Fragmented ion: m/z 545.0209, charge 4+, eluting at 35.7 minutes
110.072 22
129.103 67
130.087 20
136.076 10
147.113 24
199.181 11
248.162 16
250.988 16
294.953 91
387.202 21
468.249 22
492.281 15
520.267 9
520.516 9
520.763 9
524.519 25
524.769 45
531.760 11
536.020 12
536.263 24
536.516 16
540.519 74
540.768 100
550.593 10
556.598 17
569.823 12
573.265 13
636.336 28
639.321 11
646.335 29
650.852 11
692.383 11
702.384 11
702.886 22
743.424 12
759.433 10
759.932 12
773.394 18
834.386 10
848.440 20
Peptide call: EDKLKGETM(ox)DLQHGSPFTK
Probability correct: 0.90
PTMs: oxidation on M9; Theoretical neutral mass: 2176.0470 Da; Mass error: +3.4 ppm; Explained intensity: 49%; Cleavages seen: 5 of 18; From protein: L-lactate dehydrogenase A-like 6B (LDHAL6B, Q9BYZ2); Location: 104-122
Interpreted peaks:
110.072 22 immonium H
129.103 67 y(1)-H2O
130.087 20 y(1)-NH3
136.076 10 unassigned
147.113 24 y(1)
199.181 11 unassigned
248.162 16 y(2)
250.988 16 unassigned
294.953 91 unassigned
387.202 21 y(7)++
468.249 22 b(4)-H2O
492.281 15 y(4)
520.267 9 unassigned
520.516 9 unassigned
520.763 9 unassigned
524.519 25 unassigned
524.769 45 unassigned
531.760 11 unassigned
536.020 12 unassigned
536.263 24 unassigned
536.516 16 unassigned
540.519 74 parent-H2O++++
540.768 100 parent-NH3++++
550.593 10 unassigned
556.598 17 unassigned
569.823 12 unassigned
573.265 13 b(10)-H2O++
636.336 28 y(6)
639.321 11 unassigned
646.335 29 unassigned
650.852 11 unassigned
692.383 11 unassigned
702.384 11 unassigned
702.886 22 unassigned
743.424 12 unassigned
759.433 10 unassigned
759.932 12 unassigned
773.394 18 y(7)
834.386 10 b(15)-H2O++
848.440 20 unassigned

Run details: The sample originates from Homo sapiens. The experiment used HCD for fragmentation.